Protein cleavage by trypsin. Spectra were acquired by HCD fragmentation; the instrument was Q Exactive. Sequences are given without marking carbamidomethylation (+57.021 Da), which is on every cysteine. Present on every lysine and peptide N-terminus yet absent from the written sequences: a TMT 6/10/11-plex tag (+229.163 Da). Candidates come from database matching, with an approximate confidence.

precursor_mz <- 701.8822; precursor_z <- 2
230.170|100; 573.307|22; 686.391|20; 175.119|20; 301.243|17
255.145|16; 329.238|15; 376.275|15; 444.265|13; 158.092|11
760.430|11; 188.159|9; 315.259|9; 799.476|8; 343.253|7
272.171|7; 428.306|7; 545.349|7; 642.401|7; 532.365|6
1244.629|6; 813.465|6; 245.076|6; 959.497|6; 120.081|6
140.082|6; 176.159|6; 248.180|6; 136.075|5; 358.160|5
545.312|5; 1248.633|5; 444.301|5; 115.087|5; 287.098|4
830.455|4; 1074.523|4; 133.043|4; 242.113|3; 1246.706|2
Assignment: VDEIITCAPR
P(correct): 0.99
Lower-ranked matches: none found
Modifications: only the fixed ones
Molecular formula: C57[13C]4H104N15[15N]O19S
Calculated monoisotopic mass: 1401.7489 Da
Error: +0.7 ppm
Share of listed intensity explained: 65%
Bonds covered: 7 of 9
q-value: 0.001
Precursor neutral mass: 1401.750 Da
Peaks accounted for:
- 175.119: y1 +R
- 272.171: y2 +P
- 830.455: y7
- 959.497: y8 +E
- 1074.523: y9 +D
- 329.238: b1 +V
- 444.265: b2 +D
- 573.307: b3 +E
- 686.391: b4 +I
- 799.476: b5 +I
- 158.092: y1-NH3
- 255.145: y2-NH3
- 301.243: a1
- 545.312: a3
- 358.160: int. DEI
- 133.043: C(cam) immonium
- 230.170: whole tag